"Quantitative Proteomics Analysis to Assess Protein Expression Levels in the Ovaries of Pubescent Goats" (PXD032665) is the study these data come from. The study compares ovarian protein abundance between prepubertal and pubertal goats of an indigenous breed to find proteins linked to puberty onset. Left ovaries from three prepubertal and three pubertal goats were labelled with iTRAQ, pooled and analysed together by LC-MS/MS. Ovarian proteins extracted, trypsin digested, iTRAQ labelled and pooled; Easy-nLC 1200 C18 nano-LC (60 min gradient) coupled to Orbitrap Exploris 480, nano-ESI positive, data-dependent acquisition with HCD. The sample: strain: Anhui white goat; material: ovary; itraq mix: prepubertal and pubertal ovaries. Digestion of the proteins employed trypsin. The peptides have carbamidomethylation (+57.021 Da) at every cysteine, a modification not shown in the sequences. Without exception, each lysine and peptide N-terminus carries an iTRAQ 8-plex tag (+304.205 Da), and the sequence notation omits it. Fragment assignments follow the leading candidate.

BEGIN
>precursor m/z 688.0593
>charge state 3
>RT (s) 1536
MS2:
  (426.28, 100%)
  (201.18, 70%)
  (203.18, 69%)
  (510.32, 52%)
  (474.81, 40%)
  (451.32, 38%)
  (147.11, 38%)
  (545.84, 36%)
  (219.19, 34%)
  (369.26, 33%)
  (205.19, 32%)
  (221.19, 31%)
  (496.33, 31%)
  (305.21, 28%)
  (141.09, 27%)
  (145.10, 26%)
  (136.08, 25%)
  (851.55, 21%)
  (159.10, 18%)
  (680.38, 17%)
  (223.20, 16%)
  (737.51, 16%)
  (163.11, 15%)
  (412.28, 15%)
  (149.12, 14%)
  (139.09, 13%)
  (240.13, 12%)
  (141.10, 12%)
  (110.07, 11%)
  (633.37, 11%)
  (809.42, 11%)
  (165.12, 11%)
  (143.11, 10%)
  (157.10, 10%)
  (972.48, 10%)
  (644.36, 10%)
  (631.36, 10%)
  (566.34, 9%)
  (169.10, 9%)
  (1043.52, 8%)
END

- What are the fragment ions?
  451.32 y1 | 566.34 y2 | 680.38 y3 | 809.42 y4 | 972.48 y5 | 1043.52 y6 | 737.51 b1 | 369.26 b1^2+ | 851.55 b2 | 426.28 b2^2+ | 474.81 b3^2+ | 510.32 b4^2+ | 545.84 b5^2+ | 169.10 internal PA | 240.13 internal PAA | 136.08 imm Y | 305.21 whole tag

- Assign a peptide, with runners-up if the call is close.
  KNPAAYENDK (99%)

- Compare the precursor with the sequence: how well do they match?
  m/z (calc) = 688.0614; error = -3.0 ppm.

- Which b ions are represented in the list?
  b1, b2, b3, b4 and b5.